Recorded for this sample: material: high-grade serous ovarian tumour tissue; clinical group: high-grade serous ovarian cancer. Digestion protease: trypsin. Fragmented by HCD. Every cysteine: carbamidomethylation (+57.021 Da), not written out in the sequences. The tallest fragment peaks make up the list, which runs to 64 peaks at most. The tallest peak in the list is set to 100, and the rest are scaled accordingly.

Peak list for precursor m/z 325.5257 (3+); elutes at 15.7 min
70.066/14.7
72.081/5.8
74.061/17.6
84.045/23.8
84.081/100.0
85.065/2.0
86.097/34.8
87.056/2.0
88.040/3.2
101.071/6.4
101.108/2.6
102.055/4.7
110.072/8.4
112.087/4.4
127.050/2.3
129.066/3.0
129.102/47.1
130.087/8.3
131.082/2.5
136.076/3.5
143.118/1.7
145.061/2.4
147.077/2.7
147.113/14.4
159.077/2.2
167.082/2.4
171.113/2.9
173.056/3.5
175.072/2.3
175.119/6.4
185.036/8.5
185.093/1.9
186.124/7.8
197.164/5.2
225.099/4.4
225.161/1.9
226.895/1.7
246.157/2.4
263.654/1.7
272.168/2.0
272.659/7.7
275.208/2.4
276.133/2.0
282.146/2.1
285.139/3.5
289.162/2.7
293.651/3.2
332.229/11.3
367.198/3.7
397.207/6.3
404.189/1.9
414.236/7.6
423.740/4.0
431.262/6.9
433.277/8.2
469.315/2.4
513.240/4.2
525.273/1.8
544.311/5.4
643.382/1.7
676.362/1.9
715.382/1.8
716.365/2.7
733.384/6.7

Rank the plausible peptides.
KLGDQTGKK
Certainty: almost certain, 99%
Also possible: none found

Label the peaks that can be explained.
74.06: y1 2+; 84.05: imm. Q-NH3; 84.08: imm. K-NH3; 86.10: imm. L/I; 88.04: imm. D; 101.07: imm. Q; 101.11: a1; 129.10: y1-H2O; 130.09: y1-NH3; 147.11: y1; 225.16: b2-NH3; 272.17: y5-H2O 2+; 272.66: y5-NH3 2+; 275.21: y2; 332.23: y3; 367.20: y7 2+; 397.21: b4-NH3; 414.24: b4; 423.74: y8 2+; 433.28: y4; 544.31: y5-NH3; 676.36: y6; 733.38: y7

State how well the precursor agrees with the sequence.
Calculated m/z: 325.5258; error: -0.4 ppm.